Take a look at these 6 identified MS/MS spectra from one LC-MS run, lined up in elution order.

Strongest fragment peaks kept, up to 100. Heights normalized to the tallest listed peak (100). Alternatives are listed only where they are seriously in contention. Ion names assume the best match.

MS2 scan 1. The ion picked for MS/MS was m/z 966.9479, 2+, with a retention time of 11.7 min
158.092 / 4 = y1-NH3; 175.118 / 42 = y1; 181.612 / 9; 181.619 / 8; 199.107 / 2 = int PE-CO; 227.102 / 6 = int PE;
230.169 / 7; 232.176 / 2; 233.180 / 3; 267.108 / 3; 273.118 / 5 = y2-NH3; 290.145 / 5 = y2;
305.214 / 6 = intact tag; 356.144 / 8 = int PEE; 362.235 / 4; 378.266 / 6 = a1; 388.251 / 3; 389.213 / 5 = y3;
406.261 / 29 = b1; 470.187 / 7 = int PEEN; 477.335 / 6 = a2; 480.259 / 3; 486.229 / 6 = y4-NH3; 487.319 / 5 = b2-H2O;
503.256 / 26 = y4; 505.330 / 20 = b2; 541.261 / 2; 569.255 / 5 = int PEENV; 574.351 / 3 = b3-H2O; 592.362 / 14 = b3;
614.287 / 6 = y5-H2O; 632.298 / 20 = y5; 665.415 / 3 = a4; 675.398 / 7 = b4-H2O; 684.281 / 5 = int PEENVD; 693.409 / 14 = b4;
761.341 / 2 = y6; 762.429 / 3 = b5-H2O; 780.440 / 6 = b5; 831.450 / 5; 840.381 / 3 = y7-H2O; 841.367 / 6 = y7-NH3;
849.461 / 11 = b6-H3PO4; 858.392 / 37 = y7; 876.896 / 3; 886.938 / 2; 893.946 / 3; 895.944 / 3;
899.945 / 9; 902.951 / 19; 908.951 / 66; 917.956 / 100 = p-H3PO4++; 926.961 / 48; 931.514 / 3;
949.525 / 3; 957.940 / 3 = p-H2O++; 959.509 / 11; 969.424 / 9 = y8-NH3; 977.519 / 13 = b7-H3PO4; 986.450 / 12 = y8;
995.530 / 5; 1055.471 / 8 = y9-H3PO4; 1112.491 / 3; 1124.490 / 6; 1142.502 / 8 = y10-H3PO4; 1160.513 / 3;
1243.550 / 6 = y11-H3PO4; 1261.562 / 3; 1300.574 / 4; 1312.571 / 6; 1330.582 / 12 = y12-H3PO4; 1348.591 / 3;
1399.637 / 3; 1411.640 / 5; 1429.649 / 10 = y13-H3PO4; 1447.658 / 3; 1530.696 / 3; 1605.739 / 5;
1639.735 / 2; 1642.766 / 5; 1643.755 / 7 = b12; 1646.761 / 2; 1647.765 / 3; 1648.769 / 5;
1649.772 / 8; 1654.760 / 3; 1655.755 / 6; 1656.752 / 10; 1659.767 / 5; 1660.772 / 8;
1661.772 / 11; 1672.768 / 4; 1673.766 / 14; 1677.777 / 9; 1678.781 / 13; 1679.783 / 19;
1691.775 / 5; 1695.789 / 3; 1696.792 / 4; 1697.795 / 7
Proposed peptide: [TMTpro]-TVSTSS[Phospho]QPEENVDR (almost certain)
Intensity explained: 55%; Neutral mass: 1931.881 Da

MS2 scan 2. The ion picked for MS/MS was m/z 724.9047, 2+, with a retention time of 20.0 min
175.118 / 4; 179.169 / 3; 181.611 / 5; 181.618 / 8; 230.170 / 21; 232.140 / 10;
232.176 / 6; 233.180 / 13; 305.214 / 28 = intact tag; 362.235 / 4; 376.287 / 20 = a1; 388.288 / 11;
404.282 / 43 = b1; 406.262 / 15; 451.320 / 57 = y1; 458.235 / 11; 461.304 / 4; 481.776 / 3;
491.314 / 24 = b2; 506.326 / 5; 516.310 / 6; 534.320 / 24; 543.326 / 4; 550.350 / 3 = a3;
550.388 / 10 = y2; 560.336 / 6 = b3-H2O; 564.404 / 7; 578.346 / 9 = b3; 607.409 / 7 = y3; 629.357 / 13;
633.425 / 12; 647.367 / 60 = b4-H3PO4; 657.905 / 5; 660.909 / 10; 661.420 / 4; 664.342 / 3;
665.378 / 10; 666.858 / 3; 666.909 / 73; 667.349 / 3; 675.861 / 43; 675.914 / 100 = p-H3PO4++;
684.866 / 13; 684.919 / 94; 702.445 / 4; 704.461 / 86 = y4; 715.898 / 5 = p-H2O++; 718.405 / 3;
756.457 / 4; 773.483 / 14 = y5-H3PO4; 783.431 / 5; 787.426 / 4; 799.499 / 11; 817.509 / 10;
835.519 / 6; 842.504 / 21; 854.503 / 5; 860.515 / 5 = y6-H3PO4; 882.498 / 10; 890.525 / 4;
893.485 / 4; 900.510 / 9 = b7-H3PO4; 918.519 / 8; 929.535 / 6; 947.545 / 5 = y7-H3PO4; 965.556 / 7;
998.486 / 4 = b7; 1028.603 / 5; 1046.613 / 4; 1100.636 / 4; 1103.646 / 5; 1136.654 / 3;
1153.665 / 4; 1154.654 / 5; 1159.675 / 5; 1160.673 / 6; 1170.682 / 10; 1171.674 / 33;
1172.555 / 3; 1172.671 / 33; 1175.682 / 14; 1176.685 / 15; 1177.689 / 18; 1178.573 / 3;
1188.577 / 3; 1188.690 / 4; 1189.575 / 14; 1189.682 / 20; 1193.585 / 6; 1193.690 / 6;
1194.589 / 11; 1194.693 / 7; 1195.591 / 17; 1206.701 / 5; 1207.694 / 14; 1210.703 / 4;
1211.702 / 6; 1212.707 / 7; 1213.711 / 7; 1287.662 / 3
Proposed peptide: [TMTpro]-VSSS[Phospho]PGVK[TMTpro] (almost certain)
Intensity explained: 36%; Neutral mass: 1447.795 Da

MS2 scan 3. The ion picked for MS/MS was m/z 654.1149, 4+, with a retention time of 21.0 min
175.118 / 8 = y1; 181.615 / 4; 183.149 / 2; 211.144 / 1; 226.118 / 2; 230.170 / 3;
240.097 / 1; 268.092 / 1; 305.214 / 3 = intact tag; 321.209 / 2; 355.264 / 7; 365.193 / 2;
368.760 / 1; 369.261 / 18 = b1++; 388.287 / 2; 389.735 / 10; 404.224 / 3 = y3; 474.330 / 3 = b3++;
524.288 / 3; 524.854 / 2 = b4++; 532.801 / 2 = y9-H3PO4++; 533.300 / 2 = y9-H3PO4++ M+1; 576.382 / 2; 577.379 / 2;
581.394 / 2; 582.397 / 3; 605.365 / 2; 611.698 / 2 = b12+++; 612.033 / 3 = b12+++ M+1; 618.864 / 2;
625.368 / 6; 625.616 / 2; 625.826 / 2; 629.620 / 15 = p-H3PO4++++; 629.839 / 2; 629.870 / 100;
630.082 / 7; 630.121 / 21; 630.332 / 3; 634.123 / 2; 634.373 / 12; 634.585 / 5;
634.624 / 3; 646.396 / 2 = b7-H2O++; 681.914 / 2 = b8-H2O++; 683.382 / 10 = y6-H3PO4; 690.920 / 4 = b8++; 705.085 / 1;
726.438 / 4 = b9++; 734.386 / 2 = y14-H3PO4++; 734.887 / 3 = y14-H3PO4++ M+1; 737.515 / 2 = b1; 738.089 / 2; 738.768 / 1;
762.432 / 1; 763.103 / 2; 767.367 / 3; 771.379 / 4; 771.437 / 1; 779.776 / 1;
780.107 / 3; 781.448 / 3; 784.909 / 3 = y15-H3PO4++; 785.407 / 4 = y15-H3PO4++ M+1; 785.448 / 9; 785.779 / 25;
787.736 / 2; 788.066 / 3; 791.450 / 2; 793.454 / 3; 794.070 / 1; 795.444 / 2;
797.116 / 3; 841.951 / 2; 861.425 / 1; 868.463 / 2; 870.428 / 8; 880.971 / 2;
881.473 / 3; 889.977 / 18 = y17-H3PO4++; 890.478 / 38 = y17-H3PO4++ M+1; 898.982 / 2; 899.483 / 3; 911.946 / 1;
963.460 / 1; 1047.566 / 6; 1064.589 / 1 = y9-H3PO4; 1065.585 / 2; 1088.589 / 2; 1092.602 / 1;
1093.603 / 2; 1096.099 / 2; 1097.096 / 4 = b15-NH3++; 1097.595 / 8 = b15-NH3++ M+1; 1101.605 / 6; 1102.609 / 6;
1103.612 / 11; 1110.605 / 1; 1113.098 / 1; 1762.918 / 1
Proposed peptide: [TMTpro]-K[TMTpro]PLTSSSAAPQRPIS[Phospho]TQR (highly likely)
Intensity explained: 31%; Neutral mass: 2612.430 Da

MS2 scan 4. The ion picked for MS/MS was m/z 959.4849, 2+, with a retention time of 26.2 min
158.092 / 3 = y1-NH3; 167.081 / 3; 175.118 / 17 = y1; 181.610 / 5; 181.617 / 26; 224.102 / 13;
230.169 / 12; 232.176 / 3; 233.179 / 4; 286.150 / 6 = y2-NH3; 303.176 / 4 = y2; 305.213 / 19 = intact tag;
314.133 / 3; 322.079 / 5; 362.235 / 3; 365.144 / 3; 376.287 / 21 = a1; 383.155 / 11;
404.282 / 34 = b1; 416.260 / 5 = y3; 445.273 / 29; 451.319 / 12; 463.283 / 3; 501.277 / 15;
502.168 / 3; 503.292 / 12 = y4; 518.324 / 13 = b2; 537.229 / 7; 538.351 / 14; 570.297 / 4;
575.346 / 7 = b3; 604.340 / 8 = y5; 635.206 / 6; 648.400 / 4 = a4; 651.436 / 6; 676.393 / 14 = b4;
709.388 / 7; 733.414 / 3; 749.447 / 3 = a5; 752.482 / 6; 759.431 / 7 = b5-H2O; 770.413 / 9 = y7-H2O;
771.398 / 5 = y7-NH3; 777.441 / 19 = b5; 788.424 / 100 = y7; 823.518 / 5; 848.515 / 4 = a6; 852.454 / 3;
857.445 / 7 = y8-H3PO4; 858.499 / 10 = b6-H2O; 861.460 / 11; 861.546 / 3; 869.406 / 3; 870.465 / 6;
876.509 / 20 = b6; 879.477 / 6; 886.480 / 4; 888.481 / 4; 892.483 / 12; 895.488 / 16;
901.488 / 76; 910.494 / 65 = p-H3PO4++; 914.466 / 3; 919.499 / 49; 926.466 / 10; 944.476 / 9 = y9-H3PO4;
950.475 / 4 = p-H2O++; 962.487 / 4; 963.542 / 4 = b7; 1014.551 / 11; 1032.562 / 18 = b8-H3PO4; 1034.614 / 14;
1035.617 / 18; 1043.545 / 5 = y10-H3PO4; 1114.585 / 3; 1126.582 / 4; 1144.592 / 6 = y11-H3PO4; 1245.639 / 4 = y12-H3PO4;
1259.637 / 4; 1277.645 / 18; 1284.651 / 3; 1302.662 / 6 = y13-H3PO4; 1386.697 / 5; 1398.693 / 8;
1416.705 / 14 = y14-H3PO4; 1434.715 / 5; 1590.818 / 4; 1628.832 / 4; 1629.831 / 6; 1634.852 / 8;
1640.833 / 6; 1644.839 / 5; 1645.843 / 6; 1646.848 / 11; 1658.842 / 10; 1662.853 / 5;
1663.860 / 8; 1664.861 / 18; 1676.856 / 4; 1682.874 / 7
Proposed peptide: [TMTpro]-VNGTTVSS[Phospho]PSTSLQR (almost certain)
Intensity explained: 44%; Neutral mass: 1916.955 Da

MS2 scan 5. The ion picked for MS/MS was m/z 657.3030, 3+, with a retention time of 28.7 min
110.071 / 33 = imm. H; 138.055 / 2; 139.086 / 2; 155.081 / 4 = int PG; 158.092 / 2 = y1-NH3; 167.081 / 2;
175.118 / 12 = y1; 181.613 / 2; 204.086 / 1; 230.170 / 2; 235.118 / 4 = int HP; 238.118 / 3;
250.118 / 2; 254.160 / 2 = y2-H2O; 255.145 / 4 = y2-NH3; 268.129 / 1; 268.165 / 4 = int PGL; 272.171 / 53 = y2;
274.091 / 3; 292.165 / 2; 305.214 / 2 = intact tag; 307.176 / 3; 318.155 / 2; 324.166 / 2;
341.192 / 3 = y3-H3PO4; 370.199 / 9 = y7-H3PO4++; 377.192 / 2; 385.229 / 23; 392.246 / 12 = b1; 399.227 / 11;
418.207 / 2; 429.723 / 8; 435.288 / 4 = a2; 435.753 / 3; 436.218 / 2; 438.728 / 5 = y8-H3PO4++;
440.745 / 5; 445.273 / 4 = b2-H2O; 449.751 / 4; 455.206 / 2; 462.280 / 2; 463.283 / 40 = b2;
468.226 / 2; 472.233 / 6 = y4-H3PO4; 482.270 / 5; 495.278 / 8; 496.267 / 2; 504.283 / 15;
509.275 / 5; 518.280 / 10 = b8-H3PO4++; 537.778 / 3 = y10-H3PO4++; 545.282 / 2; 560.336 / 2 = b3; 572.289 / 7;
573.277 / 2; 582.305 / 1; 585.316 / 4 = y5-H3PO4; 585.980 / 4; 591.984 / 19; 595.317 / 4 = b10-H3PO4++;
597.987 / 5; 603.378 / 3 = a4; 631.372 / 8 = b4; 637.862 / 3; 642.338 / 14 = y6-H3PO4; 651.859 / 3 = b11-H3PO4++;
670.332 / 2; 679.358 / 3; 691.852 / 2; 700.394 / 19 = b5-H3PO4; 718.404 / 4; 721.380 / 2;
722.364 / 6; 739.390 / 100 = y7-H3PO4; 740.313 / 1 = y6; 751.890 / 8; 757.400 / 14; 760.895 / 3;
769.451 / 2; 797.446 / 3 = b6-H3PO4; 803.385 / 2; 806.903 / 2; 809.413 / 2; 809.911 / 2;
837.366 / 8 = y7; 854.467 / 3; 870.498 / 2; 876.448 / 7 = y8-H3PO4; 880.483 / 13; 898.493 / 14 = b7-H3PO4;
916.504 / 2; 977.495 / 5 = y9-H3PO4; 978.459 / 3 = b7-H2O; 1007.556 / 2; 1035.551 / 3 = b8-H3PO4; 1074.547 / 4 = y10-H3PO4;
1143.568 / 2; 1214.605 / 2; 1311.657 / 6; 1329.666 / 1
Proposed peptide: [TMTpro]-SAPAS[Phospho]PTHPGLMS[Phospho]PR (almost certain)
Intensity explained: 62%; Neutral mass: 1968.887 Da

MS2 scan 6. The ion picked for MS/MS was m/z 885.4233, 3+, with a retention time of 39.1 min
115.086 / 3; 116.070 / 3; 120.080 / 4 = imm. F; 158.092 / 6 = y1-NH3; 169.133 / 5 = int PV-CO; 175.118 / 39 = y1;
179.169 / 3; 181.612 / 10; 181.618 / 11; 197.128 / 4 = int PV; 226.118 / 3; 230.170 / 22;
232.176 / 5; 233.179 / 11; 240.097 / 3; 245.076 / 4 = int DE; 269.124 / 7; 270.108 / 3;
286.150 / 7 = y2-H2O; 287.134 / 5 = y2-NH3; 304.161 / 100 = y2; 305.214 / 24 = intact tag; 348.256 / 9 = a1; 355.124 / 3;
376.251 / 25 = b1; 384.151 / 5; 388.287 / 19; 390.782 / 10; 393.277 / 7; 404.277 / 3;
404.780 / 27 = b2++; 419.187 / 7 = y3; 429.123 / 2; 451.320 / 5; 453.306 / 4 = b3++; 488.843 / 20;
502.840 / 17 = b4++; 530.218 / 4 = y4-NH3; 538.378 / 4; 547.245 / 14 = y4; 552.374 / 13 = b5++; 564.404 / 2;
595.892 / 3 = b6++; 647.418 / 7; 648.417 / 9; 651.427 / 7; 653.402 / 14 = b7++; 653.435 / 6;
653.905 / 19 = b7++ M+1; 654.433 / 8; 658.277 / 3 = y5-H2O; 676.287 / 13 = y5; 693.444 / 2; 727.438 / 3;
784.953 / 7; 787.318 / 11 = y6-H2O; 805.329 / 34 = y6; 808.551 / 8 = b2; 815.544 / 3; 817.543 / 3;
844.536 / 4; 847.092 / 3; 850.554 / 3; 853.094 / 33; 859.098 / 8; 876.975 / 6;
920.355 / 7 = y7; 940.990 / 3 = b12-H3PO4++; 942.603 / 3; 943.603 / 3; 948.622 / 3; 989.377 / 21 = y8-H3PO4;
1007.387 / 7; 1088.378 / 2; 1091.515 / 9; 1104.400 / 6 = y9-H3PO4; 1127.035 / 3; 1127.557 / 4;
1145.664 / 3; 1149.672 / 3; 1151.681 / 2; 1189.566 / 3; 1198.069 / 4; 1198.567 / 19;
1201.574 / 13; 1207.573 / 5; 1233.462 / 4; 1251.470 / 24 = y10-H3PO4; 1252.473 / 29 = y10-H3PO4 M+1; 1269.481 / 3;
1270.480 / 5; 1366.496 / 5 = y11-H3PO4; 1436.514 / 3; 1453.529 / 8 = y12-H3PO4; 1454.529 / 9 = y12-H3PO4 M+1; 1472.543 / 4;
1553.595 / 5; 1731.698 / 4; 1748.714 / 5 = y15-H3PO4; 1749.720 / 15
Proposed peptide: [TMTpro]-AK[TMTpro]PVVSDFDS[Phospho]DEEQDER (almost certain)
Intensity explained: 57%; Neutral mass: 2653.248 Da

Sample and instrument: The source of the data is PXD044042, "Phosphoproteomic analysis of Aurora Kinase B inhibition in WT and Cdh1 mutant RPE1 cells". Biological source: Homo sapiens. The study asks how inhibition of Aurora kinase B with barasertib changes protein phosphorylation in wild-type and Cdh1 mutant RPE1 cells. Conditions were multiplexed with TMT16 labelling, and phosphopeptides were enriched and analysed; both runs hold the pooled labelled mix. Recorded for this sample: strain: RPE1; material: cells; tmt mix: wild type and Cdh1 mutant, barasertib and untreated. The sample was digested using trypsin. Spectra were recorded on Orbitrap Eclipse using HCD fragmentation.